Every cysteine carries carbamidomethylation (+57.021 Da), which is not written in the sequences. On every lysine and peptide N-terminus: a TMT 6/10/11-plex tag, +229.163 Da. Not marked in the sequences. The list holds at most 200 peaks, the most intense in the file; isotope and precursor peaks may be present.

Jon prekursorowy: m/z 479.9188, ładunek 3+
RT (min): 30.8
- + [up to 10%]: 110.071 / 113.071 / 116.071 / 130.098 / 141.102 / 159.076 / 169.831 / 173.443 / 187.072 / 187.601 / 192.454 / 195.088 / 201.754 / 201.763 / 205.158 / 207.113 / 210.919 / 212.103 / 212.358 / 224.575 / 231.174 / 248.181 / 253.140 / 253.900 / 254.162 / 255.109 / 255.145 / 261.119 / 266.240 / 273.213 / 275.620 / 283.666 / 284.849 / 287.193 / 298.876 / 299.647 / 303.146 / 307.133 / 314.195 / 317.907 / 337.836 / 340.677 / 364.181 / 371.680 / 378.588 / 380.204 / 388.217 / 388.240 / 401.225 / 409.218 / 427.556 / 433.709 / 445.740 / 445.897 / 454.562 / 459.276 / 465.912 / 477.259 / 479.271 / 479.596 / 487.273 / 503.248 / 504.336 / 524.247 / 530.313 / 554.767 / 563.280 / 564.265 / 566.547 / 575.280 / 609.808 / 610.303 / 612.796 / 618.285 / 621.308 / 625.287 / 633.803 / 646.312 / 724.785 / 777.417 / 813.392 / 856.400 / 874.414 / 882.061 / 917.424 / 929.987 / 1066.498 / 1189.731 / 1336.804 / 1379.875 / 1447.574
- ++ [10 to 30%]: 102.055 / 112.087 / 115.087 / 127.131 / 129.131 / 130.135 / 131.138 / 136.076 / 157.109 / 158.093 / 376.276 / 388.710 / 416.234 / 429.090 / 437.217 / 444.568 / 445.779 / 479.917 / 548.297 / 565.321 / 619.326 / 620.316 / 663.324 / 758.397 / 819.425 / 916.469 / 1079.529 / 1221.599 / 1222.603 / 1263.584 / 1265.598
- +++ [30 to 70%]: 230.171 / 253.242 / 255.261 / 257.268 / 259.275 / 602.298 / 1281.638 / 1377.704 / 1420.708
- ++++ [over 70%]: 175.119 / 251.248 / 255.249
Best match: GEADRDAYRR (confidence 99%)
Formula: C56[13C]4H97N20[15N]O20; Calculated mass: 1436.7323 Da; Error: +1.6 ppm; Bond coverage: 7 of 9; Precursor neutral mass: 1436.735 Da; Order taken from the database: A7-R9
Fragment assignments:
175.119 y_1
602.298 b_4
230.171 whole tag
127.131 reporter ion
416.234 b_2
131.138 reporter ion
565.321 y_4
130.135 reporter ion
758.397 b_5
112.087 imm(R-NH3)
819.425 y_6-NH3
129.131 reporter ion
136.076 imm(Y)
663.324 y_5-NH3
437.217 b_6²⁺
157.109 y_1-H2O
479.917 p³⁺
548.297 y_4-NH3
158.093 y_1-NH3
102.055 imm(E)
856.400 b_6-NH3
388.240 a_2
487.273 b_3
459.276 a_3
477.259 y_3-NH3
287.193 b_1
340.677 y_5²⁺
314.195 y_2-NH3
503.248 y_8-NH3²⁺
231.174 whole tag iso1

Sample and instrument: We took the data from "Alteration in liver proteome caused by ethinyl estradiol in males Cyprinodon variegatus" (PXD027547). The analysed material came from Cyprinodon variegatus. The sample: run type: fraction series; material: liver; sex: male; TMT mix: 5 ethinyl estradiol 100 ng/L pools and 5 solvent control (DMSO) pools; time: 7 days exposure. Digestion enzyme: trypsin. The instrument used was LTQ Orbitrap Elite.